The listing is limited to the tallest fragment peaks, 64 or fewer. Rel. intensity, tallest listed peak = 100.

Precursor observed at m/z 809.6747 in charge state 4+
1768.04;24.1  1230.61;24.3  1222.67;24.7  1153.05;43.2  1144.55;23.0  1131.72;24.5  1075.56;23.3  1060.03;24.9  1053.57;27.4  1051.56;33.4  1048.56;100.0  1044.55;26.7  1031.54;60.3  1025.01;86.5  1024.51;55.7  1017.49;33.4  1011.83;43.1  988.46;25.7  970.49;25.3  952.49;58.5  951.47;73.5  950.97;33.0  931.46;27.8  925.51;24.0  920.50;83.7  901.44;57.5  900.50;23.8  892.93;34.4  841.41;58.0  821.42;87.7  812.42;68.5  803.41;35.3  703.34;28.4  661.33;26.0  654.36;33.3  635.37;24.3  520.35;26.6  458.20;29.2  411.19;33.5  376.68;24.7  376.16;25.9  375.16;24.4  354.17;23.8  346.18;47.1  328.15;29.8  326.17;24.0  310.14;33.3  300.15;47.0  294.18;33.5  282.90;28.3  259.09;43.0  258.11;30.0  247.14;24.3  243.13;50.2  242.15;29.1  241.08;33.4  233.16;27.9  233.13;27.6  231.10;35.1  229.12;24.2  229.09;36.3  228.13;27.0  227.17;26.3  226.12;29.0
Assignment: ELPTEPPFTAFVGNLPYNTVQGDIDIIFK (90%)
Chemical formula: C152H227N33O45
Theoretical neutral mass: 3234.6489 Da
Intensity explained: 18%
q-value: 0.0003
Protein: Eukaryotic translation initiation factor 4H (EIF4H, A0A671TVN6)
Species: Sparus aurata
Fragment annotation: 1048.56 (y9+), 920.50 (y8+), 1031.54 (y9-NH3+), 243.13 (b2+), 803.41 (y14-NH3++), 294.18 (y2+), 520.35 (y4+), 635.37 (y5+), 1230.61 (b11+)

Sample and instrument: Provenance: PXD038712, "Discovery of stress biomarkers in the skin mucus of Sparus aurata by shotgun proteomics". Sample species: Sparus aurata. The sample: material: skin mucus; treatment: hypoxia. Digestion: trypsin. MS used: Q Exactive.